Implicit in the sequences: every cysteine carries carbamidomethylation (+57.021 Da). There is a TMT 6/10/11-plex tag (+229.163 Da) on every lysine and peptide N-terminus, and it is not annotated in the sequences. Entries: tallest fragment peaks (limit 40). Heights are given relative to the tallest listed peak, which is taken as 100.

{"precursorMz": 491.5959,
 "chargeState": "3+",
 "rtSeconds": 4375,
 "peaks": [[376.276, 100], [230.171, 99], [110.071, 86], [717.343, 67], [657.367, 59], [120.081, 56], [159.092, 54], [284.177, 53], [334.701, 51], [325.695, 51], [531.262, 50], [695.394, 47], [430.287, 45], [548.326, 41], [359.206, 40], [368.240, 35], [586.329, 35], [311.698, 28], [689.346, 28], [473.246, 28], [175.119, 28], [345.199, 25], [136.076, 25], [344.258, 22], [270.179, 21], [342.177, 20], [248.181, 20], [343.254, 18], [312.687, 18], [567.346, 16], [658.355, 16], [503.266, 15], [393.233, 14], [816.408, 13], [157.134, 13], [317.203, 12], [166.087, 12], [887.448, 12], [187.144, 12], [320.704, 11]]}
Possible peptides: {"N[+0.9840]GEWVALNPSR": "confident"}
Molecular formula: C62[13C]4H102N17[15N]O20; Precursor mass error: +2.5 ppm; Explained intensity: 42%; Bond coverage: 8 of 10; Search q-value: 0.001; Protein match: Complement factor H (CFH, A0A8C0S2A6)
Ions assigned:
m/z 159.092: immonium W
m/z 175.119: y1+
m/z 230.171: whole tag
m/z 317.203: a1+
m/z 342.177: y3-NH3+
m/z 345.199: b1+
m/z 359.206: y3+
m/z 473.246: y4+
m/z 503.266: a3+
m/z 531.262: b3+
m/z 586.329: y5+
m/z 657.367: y6+
m/z 689.346: a4+
m/z 717.343: b4+
m/z 816.408: b5+
m/z 887.448: b6+

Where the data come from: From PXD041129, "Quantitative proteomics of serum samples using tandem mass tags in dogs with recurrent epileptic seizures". Organism of origin: Canis lupus. Sample details: material: serum. Protease: trypsin. Measurements were performed with Q Exactive as the instrument.